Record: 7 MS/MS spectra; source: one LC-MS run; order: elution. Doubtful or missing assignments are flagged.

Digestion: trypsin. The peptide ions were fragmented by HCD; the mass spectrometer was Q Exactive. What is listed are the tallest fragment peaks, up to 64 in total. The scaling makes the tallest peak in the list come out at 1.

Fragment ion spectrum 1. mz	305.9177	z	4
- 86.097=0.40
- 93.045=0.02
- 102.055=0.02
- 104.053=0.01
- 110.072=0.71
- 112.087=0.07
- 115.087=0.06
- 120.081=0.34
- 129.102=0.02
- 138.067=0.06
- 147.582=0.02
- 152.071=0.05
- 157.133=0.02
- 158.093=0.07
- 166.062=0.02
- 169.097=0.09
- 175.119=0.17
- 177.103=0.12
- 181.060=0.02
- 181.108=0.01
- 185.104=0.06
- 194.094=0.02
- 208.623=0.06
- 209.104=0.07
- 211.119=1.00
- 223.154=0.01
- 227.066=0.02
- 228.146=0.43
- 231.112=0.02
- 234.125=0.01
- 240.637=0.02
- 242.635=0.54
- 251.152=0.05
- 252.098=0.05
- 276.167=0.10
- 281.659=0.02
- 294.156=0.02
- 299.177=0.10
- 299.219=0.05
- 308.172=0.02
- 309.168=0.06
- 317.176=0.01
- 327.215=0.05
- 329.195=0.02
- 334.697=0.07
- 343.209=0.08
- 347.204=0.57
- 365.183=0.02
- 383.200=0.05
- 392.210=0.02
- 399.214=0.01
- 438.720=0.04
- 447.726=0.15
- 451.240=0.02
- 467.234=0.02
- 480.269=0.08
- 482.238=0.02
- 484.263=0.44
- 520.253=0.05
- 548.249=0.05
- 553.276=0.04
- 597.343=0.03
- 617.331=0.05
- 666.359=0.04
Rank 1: ARVED[Dehydrated]ALHATR
Match probability: 50%
Also possible: ARVE[Dehydrated]DALHATR - 40%
The fragments leave the site open.
Observed mass: 1219.642 Da
Matched peaks (top candidate): {"y1": 175.119, "y2": 276.167, "y3": 347.204, "y4": 484.263, "y4(2+)": 242.635, "y5": 597.343, "y5(2+)": 299.177, "y6(2+)": 334.697, "y8(2+)": 447.726, "b2": 228.146, "b3": 327.215, "b5": 553.276, "y1-NH3": 158.093, "y3-H2O": 329.195, "y4-NH3": 467.234, "y4-NH3(2+)": 234.125, "y8-H2O(2+)": 438.720, "b2-NH3": 211.119, "a3": 299.219, "int. HA-CO": 181.108, "int. HA": 209.104, "int. LH-CO": 223.154, "int. ED[Dehydrated]": 227.066, "int. LH": 251.152, "int. RVED[Dehydrated]": 482.238, "imm. L/I": 86.097, "imm. E": 102.055, "imm. H": 110.072, "imm. R-NH3": 112.087}

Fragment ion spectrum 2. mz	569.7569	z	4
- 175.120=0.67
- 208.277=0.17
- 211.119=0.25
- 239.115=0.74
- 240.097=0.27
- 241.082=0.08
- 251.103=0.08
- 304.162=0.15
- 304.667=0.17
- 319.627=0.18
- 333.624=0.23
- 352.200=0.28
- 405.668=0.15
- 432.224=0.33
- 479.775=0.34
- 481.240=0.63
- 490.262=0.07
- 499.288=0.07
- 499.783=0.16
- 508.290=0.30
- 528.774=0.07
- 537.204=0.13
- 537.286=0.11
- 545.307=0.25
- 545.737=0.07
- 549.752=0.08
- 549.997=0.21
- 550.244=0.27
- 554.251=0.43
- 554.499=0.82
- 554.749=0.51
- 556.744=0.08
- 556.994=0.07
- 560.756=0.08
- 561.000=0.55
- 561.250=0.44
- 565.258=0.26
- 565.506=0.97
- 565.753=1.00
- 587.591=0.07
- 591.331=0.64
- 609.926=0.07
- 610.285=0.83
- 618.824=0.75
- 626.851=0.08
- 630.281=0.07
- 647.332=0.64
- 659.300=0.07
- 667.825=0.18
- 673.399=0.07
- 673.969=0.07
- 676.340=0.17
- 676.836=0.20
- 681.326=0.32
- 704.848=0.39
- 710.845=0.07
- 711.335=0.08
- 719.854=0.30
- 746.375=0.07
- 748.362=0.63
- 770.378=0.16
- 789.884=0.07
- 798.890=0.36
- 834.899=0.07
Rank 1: QQIEEATSDYDREKLQER plus a calcium ion in place of two protons (+37.947 Da), site not determined
Match probability: 90%
Observed mass: 2274.998 Da
Matched peaks: {"y1": 175.120, "y2": 304.162, "y3": 432.224, "y4": 545.307, "y5": 673.399, "y7(2+)": 479.775, "y8(2+)": 537.286, "y9(2+)": 618.824, "y10(2+)": 676.340, "y11(2+)": 719.854, "y12(2+)": 770.378, "y16(3+)": 673.969, "b4": 537.204, "y8-NH3(2+)": 528.774, "y10-NH3(2+)": 667.825, "y11-H2O(2+)": 710.845, "y11-NH3(2+)": 711.335, "b2-H2O": 239.115, "b2-NH3": 240.097, "b3-H2O": 352.200, "prec-H2O(4+)": 565.258, "prec-NH3(4+)": 565.506, "int. EKLQ": 499.288, "prec-NH3(4+) iso1": 565.753, "y10(2+) iso1": 676.836}

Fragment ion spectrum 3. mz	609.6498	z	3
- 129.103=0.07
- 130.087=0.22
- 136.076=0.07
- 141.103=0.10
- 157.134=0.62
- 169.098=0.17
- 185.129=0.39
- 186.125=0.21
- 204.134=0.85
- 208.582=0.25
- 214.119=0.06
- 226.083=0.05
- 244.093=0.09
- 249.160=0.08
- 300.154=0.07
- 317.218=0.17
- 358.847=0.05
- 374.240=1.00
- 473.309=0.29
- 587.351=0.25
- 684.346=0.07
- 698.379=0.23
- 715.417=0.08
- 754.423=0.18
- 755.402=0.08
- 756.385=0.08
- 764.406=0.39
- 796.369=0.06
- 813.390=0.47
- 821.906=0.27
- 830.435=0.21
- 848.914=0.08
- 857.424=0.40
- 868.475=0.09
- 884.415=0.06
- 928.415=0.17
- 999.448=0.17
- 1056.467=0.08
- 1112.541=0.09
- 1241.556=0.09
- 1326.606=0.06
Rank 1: no reliable match
Observed mass: 1825.928 Da

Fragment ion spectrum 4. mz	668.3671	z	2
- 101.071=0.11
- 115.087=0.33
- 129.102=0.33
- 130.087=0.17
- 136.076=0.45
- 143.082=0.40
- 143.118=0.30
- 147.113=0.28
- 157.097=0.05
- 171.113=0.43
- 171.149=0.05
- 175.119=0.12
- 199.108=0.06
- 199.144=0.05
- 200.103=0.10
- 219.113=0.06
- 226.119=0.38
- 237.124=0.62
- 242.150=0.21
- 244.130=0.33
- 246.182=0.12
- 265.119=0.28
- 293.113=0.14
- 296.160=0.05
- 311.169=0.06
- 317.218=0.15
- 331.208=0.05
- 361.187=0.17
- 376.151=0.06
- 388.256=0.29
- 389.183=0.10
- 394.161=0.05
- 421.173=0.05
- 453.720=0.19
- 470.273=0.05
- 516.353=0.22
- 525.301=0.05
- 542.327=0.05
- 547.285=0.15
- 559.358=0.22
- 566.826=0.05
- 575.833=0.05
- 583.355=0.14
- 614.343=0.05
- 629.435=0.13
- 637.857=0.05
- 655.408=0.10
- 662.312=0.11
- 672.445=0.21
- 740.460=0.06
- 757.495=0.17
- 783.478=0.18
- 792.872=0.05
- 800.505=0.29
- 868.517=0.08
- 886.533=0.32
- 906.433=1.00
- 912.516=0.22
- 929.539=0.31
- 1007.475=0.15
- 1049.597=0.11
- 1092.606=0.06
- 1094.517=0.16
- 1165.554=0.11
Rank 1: AATYEQIK[Carbamyl]AAVK
Match probability: 90%
Formula: C59H98N16O19
Observed mass: 1334.720 Da
Matched peaks: {"y1": 147.113, "y2": 246.182, "y3": 317.218, "y4": 388.256, "y5": 559.358, "y6": 672.445, "y7": 800.505, "y8": 929.539, "y9": 1092.606, "b2": 143.082, "b3": 244.130, "y1-H2O": 129.102, "y1-NH3": 130.087, "y5-NH3": 542.327, "y6-NH3": 655.408, "y7-NH3": 783.478, "y8-NH3": 912.516, "b3-H2O": 226.119, "b4-H2O": 389.183, "a2": 115.087, "int. AV-CO": 143.118, "int. AV": 171.113, "int. TY-CO": 237.124, "int. QI": 242.150, "int. TY": 265.119, "int. YE": 293.113, "int. TYE-H2O": 376.151, "int. TYE": 394.161, "int. YEQ": 421.173, "imm. Q": 101.071, "imm. Y": 136.076}

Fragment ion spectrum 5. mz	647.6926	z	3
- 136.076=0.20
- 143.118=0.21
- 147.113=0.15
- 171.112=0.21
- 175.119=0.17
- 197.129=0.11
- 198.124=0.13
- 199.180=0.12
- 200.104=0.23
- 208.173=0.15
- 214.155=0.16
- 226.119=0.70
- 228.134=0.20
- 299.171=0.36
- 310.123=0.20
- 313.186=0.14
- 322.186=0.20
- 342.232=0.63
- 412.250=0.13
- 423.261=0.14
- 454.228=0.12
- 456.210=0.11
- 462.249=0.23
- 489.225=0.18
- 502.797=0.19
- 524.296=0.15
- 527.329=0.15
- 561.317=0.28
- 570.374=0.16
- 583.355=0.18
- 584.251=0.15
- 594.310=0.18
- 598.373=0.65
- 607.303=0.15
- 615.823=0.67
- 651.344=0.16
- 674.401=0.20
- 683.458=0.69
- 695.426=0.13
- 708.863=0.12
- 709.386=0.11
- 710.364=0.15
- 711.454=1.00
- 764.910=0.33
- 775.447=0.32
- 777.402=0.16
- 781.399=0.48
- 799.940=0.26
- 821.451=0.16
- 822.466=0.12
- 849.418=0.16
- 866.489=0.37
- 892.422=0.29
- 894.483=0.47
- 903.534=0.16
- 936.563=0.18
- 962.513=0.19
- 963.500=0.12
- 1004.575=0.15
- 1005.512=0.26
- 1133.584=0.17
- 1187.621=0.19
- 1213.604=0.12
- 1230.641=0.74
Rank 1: VAQLLNAPDDKTIVWTR isolated at M+1
Match probability: 99%
Formula: C87H142N24O26
Observed mass: 1940.056 Da (M+1 peak)
Matched peaks: {"y1": 175.119, "y3": 462.249, "y4": 561.317, "y5": 674.401, "y6": 775.447, "y7": 903.534, "y9": 1133.584, "y10": 1230.641, "y10(2+)": 615.823, "y11(2+)": 651.344, "y13(2+)": 764.910, "y14(2+)": 821.451, "b2": 171.112, "b3": 299.171, "b4": 412.250, "y10-NH3": 1213.604, "y10-NH3(2+)": 607.303, "a2": 143.118, "int. AQL": 313.186, "int. PDDK": 456.210}

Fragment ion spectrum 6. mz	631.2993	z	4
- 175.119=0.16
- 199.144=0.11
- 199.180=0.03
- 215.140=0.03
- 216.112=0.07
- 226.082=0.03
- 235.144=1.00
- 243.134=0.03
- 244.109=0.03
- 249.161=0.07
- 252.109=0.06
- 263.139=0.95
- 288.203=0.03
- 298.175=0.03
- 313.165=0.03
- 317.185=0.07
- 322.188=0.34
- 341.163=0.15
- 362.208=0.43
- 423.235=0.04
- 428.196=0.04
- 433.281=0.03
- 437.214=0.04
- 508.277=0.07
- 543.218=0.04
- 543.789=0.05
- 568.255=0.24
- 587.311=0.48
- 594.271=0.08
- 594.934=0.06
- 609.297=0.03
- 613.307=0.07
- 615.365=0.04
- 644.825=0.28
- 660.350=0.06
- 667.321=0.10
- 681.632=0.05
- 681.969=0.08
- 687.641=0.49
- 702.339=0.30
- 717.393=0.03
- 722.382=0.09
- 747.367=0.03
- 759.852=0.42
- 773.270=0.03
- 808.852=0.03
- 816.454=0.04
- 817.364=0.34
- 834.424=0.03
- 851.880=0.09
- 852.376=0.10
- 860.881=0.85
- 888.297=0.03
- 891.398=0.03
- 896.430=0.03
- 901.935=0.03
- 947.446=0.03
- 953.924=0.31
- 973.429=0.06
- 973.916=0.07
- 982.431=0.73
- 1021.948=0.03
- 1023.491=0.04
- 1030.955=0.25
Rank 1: YVVVPGWSDDDDSAHRLGEFTR isolated at M+1
Match probability: 99%
Formula: C111H161N31O37
Observed mass: 2521.168 Da (M+1 peak)
Matched peaks: {"y1": 175.119, "y3": 423.235, "y5": 609.297, "y6": 722.382, "y8(2+)": 508.277, "y9(2+)": 543.789, "y10(2+)": 587.311, "y11(2+)": 644.825, "y12(2+)": 702.339, "y13(2+)": 759.852, "y14(2+)": 817.364, "y15(2+)": 860.881, "y16(2+)": 953.924, "y17(2+)": 982.431, "y18(2+)": 1030.955, "y18(3+)": 687.641, "b2": 263.139, "b3": 362.208, "y14-NH3(2+)": 808.852, "y15-H2O(2+)": 851.880, "y15-NH3(2+)": 852.376, "y17-H2O(2+)": 973.429, "y17-NH3(2+)": 973.916, "y18-H2O(2+)": 1021.948, "b16-H2O(2+)": 891.398, "a2": 235.144, "int. VV": 199.144, "int. GW-CO": 216.112, "int. GW": 244.109, "int. PGW": 341.163, "int. PGWS": 428.196, "int. PGWSD": 543.218}

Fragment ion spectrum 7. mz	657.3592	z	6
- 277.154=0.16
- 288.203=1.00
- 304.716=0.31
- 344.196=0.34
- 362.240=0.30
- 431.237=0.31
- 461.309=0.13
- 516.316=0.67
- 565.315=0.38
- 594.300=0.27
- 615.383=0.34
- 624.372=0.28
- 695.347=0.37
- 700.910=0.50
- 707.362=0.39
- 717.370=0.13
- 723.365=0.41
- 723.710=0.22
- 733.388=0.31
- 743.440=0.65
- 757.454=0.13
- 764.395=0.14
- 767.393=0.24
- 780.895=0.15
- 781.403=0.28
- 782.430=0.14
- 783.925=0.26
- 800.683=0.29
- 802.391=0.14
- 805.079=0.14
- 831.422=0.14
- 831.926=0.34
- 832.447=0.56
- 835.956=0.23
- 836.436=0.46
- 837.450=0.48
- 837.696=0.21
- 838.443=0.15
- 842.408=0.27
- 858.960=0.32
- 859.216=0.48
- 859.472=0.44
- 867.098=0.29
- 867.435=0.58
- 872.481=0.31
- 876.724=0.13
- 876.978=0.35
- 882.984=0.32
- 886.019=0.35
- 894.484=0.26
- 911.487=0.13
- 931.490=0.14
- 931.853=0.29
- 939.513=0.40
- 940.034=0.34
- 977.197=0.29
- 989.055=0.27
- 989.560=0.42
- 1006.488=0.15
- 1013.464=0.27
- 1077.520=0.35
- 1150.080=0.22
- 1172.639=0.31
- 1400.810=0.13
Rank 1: FTIAASFGNVHGVYKPGNVVLTPTILRDSQEYVSKK isolated at M+3
Match probability: 85%
Also possible: none of these - 15%
Formula: C180H283N47O52
Observed mass: 3938.112 Da (M+3 peak)
Matched peaks: {"y3": 362.240, "y4": 461.309, "y5": 624.372, "y13(2+)": 783.925, "y14(2+)": 832.447, "y15(2+)": 882.984, "y16(2+)": 939.513, "y17(2+)": 989.055, "y21(2+)": 1172.639, "b3-H2O": 344.196, "b16-H2O(2+)": 836.436, "y17(2+) iso1": 989.560}